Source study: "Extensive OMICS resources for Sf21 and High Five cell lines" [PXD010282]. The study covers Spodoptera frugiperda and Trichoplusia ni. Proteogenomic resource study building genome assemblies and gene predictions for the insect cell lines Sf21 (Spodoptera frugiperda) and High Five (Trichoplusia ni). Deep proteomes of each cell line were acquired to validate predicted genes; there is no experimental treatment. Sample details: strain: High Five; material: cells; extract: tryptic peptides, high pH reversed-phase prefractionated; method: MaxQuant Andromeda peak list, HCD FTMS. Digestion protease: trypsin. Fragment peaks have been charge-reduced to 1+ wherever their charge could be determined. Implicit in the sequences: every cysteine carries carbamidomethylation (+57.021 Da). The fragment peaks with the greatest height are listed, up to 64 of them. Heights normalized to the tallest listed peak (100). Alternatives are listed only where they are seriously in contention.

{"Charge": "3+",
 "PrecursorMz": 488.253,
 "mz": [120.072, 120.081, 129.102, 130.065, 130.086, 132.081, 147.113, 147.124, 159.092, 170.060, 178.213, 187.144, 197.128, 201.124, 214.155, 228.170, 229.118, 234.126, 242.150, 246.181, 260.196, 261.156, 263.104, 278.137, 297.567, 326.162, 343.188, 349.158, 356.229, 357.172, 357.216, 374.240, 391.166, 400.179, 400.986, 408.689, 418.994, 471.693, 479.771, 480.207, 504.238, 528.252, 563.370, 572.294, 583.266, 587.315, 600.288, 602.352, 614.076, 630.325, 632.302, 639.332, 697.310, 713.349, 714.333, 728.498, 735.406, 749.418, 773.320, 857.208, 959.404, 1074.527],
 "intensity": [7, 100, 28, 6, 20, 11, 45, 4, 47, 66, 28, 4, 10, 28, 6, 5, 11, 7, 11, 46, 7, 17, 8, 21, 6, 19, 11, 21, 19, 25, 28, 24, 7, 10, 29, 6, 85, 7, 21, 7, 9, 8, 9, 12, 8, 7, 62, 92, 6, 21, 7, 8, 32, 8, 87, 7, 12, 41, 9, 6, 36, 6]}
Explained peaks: 147.113 = y1 +K, 246.181 = y2 +V, 374.240 = y3 +Q, 602.352 = y5 +DI, 749.418 = y6 +F, 343.188 = b2 +WR, 600.288 = b4 +QE, 714.333 = b5 +N, 129.102 = y1-H2O, 130.086 = y1-NH3, 228.170 = y2-H2O, 356.229 = y3-H2O, 357.216 = y3-NH3, 630.325 = y10-NH3++, 326.162 = b2-NH3, 583.266 = b4-NH3, 697.310 = b5-NH3, 349.158 = b5-NH3++, 959.404 = b7-NH3, 480.207 = b7-NH3++, 572.294 = a4, 201.124 = internal-DI-CO, 214.155 = internal-IQ-CO, 229.118 = internal-DI, 242.150 = internal-IQ, 263.104 = internal-FD, 528.252 = internal-RQEN, 120.081 = imm F, 159.092 = imm W
Likeliest peptide: WRQENFDIQVK
Estimated probability: 0.99
Modified residues: none
Formula: C66H99N19O19
Theoretical neutral mass: 1461.7365 Da
Intensity explained: 65%
Backbone bonds with an ion: 7 of 10
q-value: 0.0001
Species: Trichoplusia ni
Measured neutral mass: 1461.737 Da